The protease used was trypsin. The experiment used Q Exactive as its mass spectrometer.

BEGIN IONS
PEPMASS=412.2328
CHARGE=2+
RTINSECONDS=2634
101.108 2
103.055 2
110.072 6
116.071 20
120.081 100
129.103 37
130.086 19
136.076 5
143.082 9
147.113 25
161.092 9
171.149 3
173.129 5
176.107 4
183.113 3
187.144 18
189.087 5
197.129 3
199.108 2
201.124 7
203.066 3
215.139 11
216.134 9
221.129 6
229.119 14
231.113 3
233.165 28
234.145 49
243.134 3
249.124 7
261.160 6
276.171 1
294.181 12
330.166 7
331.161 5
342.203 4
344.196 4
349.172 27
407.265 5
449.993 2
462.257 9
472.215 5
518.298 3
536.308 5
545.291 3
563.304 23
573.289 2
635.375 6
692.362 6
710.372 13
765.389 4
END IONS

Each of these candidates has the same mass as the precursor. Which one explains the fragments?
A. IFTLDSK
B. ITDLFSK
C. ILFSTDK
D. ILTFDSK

A, i.e. IFTLDSK. The b and y ions that match come to 7 for A, 5 for B, 2 for C and 4 for D.

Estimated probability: 99%
Annotation: [(120.08, "immonium F"), (234.15, "y2"), (129.10, "y1-H2O"), (233.17, "a2"), (349.17, "y3"), (147.11, "y1"), (563.30, "y5"), (130.09, "y1-NH3"), (187.14, "int TL-CO"), (229.12, "int LD"), (710.37, "y6"), (215.14, "int TL"), (462.26, "y4"), (216.13, "y2-H2O"), (249.12, "int FT"), (330.17, "int TLD"), (201.12, "int LD-CO"), (261.16, "b2"), (221.13, "int FT-CO"), (692.36, "y6-H2O"), (331.16, "y3-H2O"), (344.20, "b3-H2O"), (231.11, "int FT-H2O"), (197.13, "int TL-H2O"), (203.07, "int DS"), (545.29, "y5-H2O"), (101.11, "immonium K")]